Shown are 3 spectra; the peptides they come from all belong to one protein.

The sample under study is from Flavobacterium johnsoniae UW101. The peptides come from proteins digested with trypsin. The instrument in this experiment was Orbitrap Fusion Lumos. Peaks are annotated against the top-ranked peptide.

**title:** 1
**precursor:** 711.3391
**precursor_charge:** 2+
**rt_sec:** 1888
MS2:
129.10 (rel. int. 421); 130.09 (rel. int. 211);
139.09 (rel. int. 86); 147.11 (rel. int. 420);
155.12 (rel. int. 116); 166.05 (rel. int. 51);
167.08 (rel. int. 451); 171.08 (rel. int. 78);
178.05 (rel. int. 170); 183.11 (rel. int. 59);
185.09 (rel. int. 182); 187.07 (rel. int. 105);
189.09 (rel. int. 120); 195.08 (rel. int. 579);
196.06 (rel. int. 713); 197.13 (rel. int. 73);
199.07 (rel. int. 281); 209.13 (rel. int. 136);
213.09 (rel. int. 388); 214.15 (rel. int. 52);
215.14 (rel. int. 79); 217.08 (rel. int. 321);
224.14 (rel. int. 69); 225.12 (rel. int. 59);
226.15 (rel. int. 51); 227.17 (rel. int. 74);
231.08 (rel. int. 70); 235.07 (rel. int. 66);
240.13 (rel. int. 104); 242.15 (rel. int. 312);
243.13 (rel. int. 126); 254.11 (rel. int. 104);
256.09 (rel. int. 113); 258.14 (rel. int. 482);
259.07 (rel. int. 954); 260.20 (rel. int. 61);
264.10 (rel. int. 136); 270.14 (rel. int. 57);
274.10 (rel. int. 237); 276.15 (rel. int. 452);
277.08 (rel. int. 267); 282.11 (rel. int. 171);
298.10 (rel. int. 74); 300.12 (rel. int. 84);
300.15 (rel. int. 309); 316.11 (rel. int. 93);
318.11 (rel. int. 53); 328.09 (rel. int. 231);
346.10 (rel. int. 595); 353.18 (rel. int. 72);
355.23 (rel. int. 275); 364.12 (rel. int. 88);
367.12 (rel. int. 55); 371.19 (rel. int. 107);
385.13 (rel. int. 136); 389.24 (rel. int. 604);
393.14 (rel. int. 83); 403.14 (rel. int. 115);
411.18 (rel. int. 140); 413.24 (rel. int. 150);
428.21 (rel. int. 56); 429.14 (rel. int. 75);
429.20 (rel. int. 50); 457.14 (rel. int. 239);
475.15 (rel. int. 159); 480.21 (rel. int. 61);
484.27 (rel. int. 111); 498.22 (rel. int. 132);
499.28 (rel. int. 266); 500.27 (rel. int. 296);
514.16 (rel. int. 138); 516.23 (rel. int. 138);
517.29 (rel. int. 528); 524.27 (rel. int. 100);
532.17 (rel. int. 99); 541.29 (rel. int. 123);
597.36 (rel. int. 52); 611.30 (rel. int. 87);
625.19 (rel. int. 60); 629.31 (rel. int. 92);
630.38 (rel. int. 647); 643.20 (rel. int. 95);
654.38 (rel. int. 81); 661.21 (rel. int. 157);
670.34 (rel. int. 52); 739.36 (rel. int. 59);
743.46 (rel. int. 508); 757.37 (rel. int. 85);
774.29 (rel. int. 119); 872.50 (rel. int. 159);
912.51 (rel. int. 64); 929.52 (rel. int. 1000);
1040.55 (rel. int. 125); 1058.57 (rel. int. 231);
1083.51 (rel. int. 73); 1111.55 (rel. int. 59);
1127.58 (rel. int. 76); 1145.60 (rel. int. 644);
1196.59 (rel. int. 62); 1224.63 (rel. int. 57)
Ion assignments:
ion	m/z
y1 +K	147.11
y2 +E	276.15
y3 +I	389.24
y4 +Q	517.29
y5 +L	630.38
y6 +L	743.46
y7 +E	872.50
y8 +G	929.52
y9 +E	1058.57
y10 +S	1145.60
b2 +EM(ox)	277.08
b3 +S	364.12
y1-18	129.10
y1-17	130.09
y2-18	258.14
y4-18	499.28
y4-17	500.27
y8-17	912.51
y9-18	1040.55
y10-18	1127.58
b2-64	213.09
b2-18	259.07
b3-64	300.12
b3-18	346.10
b4-18	475.15
b5-18	532.17
b6-18	661.21
b7-18	774.29
EG internal	187.07
SE-28 internal	189.09
SE-18 internal	199.07
LQ-28 internal	214.15
EL-28 internal	215.14
SE internal	217.08
EL-18 internal	225.12
LL internal	227.17
M(ox)S internal	235.07
LQ internal	242.15
EL internal	243.13
SEG-18 internal	256.09
SEG internal	274.10
EGE-18 internal	298.10
GEL internal	300.15
EGE internal	316.11
QIE-18 internal	353.18
LLQ internal	355.23
QIE internal	371.19
SEGE internal	403.14
GELL internal	413.24
EGEL internal	429.20
ELLQ internal	484.27
Best hit: EM(ox)SEGELLQIEK (0.99)

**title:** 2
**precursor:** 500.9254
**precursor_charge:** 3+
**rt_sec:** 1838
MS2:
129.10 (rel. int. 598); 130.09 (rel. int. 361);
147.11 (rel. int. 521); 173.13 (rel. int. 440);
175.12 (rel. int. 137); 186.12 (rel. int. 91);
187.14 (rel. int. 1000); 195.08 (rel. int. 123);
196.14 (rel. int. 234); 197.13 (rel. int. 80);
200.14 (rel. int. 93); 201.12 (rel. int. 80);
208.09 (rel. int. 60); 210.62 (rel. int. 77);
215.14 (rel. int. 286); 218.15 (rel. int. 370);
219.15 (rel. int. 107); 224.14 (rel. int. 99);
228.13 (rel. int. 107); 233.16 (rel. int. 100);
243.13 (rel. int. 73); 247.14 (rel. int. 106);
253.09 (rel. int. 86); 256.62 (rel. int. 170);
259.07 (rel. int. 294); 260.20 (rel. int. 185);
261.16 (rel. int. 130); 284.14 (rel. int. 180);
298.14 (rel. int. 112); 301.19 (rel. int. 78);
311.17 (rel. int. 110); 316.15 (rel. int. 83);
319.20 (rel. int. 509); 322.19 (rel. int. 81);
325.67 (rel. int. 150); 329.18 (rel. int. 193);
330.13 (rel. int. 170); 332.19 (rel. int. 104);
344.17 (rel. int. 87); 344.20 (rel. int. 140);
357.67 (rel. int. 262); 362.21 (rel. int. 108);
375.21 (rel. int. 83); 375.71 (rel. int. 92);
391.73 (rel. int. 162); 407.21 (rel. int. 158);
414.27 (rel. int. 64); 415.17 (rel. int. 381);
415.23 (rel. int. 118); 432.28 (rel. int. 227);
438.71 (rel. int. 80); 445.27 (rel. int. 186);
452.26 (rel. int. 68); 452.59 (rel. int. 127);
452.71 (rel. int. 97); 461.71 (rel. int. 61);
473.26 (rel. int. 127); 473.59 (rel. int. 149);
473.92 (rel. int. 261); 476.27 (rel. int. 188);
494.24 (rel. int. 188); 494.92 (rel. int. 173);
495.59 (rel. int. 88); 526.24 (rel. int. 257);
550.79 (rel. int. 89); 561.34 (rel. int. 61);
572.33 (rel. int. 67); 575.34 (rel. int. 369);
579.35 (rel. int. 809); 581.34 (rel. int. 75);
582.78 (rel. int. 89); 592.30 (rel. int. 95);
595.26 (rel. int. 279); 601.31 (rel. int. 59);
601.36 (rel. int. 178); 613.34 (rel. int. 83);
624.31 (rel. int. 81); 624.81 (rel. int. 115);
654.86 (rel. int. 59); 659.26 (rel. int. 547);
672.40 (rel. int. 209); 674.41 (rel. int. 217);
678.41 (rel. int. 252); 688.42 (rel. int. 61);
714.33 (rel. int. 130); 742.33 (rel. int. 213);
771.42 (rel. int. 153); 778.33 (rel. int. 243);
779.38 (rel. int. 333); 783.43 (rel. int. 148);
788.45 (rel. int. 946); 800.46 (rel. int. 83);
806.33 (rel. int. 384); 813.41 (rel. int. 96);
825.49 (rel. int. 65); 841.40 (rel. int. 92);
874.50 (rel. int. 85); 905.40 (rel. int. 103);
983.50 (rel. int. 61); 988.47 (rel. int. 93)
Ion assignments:
ion	m/z
y1 +K	147.11
y2 +A	218.15
y3 +T	319.20
y4 +L	432.28
y5 +F	579.35
y6 +V	678.41
y7 +F	825.49
y10(2+) +RPM(ox)	613.34
b7(2+)	461.71
y1-18	129.10
y1-17	130.09
y2-18	200.14
y2-17	201.12
y3-18	301.19
y4-18	414.27
y5-18	561.34
y10-64(2+)	581.34
b2-17	259.07
b3-17	415.17
b3-17(2+)	208.09
b4-17(2+)	256.62
b5-17	659.26
b5-17(2+)	330.13
b6-17	806.33
b7-17	905.40
b7-18(2+)	452.71
b8-18(2+)	526.24
b9-18(2+)	582.78
p-18(3+)	494.92
FLT-18 internal	344.20
FLT internal	362.21
Best hit: QM(ox)RPM(ox)FVFLTAK (0.99)
Looks chimeric with: TLNVVTDLK (2+, m/z 501.79): b2 215.14, y2 260.20, b3 329.18, y4 476.27, y5 575.34, y6 674.41, y7 788.45

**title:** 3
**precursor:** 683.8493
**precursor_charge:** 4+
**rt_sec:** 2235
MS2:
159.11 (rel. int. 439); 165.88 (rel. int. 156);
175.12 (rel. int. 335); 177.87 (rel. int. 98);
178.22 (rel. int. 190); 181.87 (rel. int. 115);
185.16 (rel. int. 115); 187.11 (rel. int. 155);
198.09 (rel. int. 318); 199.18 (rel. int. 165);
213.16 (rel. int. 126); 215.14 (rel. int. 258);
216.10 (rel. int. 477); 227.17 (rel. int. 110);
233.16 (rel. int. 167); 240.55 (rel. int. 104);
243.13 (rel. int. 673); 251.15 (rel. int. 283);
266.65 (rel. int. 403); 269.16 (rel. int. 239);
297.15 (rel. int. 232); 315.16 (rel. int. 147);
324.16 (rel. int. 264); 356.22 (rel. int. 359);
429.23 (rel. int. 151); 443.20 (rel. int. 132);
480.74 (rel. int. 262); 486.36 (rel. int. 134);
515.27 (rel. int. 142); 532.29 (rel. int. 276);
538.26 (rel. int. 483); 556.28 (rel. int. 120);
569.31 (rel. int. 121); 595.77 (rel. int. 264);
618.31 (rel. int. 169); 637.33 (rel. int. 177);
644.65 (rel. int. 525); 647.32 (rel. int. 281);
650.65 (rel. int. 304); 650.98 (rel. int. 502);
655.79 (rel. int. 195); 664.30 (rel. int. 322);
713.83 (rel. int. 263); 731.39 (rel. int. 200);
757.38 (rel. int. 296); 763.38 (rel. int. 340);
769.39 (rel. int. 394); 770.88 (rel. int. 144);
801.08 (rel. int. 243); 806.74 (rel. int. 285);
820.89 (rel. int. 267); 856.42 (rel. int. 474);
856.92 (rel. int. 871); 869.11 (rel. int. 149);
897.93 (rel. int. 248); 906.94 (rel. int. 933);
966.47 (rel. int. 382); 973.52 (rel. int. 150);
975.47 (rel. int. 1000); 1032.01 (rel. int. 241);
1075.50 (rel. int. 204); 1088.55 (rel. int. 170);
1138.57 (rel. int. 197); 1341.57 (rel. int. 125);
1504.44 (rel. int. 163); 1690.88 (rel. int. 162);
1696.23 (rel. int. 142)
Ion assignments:
ion	m/z
y1 +R	175.12
y4 +SNR	532.29
y4(2+)	266.65
y5 +D	647.32
y5(2+)	324.16
y8(2+) +VVD	480.74
y9 +D	1075.50
y9(2+)	538.26
y10(2+) +D	595.77
y11(2+) +H	664.30
y11(3+)	443.20
y12(2+) +V	713.83
y14(2+) +TL	820.89
y15(2+) +A	856.42
y16(2+) +T	906.94
y17(2+) +H	975.47
y17(3+)	650.65
y18(2+) +I	1032.01
y19(2+) +L	1088.55
y21(3+) +IE	806.74
b3 +GAS	216.10
b4 +V	315.16
b22(3+)	763.38
y4-17	515.27
y11-17(2+)	655.79
y16-18(2+)	897.93
y17-18(2+)	966.47
b3-18	198.09
b4-18	297.15
SV-28 internal	159.11
VI-28 internal	185.16
SV internal	187.11
LI-28 internal	199.18
VI internal	213.16
TL internal	215.14
LI internal	227.17
IE internal	243.13
IH internal	251.15
IEL internal	356.22
SVIE internal	429.23
y17(3+) iso1	650.98
y15(2+) iso1	856.92
Best hit: GASVIELIHTATLVHDDVVDDSNRR (0.99)

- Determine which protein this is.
  Polyprenyl synthetase (Fjoh_1784, A5FJ08).

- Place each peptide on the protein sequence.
  QMRPMFVFLTAK (47-58), GASVIELIHTATLVHDDVVDDSNRR (72-96), EMSEGELLQIEK (144-155).

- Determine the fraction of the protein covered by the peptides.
  Sequence coverage: 49/325 residues, 15%.